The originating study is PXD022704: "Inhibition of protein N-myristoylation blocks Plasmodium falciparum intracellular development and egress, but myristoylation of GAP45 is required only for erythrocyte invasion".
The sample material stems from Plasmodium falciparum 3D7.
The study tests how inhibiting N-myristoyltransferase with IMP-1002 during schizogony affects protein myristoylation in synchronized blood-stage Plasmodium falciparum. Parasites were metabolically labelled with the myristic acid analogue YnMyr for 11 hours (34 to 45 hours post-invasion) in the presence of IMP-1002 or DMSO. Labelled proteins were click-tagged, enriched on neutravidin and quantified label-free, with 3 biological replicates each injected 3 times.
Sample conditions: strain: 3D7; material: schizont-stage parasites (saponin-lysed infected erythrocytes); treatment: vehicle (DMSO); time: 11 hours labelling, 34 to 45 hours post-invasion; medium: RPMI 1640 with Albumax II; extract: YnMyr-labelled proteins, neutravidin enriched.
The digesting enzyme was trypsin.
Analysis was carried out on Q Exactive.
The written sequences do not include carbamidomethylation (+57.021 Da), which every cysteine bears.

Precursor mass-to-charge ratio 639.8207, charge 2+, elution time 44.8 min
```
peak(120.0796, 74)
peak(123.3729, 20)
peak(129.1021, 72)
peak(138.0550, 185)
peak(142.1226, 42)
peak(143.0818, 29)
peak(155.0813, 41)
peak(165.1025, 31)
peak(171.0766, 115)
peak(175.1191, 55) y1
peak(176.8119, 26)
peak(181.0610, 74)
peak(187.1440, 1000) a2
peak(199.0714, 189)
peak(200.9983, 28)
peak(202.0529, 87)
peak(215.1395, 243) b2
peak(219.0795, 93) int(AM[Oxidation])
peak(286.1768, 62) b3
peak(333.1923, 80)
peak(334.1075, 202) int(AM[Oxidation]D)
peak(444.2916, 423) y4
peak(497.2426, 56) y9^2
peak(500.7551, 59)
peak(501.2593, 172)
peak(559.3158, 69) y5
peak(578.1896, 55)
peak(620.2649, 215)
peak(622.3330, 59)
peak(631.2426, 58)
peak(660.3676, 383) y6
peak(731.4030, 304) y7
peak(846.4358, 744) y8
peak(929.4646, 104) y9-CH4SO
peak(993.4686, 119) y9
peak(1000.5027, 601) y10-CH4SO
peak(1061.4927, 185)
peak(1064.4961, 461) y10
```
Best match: TIAM[Oxidation]DATDGLVR
Confidence in the match: 99%
Precursor error: -1.3 ppm; Backbone bonds with an ion: 8 of 11; Precursor neutral mass: 1277.627 Da; Stretches of unproven order: T1-I2, G9-V11